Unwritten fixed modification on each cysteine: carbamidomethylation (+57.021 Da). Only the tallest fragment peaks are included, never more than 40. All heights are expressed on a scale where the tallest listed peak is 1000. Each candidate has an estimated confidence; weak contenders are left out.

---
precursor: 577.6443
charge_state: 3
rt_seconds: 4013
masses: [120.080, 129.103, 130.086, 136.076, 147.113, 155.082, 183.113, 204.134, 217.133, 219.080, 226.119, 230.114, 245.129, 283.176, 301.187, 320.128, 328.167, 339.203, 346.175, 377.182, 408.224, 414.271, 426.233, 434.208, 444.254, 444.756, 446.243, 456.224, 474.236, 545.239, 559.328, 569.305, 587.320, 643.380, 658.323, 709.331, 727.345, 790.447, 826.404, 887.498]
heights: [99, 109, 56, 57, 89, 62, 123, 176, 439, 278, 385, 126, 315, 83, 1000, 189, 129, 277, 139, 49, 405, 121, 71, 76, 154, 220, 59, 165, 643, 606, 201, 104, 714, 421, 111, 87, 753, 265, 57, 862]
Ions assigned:
- 147.113: y1+
- 204.134: y2+
- 301.187: y3+
- 414.271: y4+
- 643.380: y6+
- 790.447: y7+
- 887.498: y8+
- 444.254: y8++
- 219.080: b2+
- 320.128: b3+
- 545.239: b5+
- 658.323: b6+
- 129.103: y1-H2O+
- 130.086: y1-NH3+
- 283.176: y3-H2O+
- 155.082: b2-CH4SO+
- 727.345: b7-H2O+
- 217.133: int(PF-CO)
- 226.119: int(PQ)
- 230.114: int(TQ)
- 245.129: int(PF)
- 328.167: int(PFT-H2O)
- 339.203: int(PQL)
- 346.175: int(PFT)
- 377.182: int(FTQ)
- 426.233: int(PQLS)
- 474.236: int(PFTQ)
- 587.320: int(PFTQI)
- 120.080: immonium F
Peptide: M[Oxidation]ATPQLSVPFTQIPGK (0.99)
Chemical formula: C78H127N19O23S
Theoretical neutral mass: 1729.9073 Da
Backbone bonds with an ion: 11 of 15
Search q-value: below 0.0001
Protein: Amidase domain-containing protein (SMACR_06652, A0A8S8ZT50)
Organism: Sordaria macrospora
Precursor neutral mass: 1729.911 Da

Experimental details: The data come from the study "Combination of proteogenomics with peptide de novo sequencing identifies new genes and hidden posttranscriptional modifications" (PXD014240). Sample source (organism): Sordaria macrospora. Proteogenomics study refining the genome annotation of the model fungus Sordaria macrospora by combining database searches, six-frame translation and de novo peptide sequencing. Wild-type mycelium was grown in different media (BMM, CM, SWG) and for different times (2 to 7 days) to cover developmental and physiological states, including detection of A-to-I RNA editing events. Sample conditions: strain: R19027 (wild type); genotype: wild type; genome: PRJNA391581; material: mycelium; time: 7 days; medium: BMM liquid medium; method: trypsin digestion, pH 8. Cleaved with trypsin.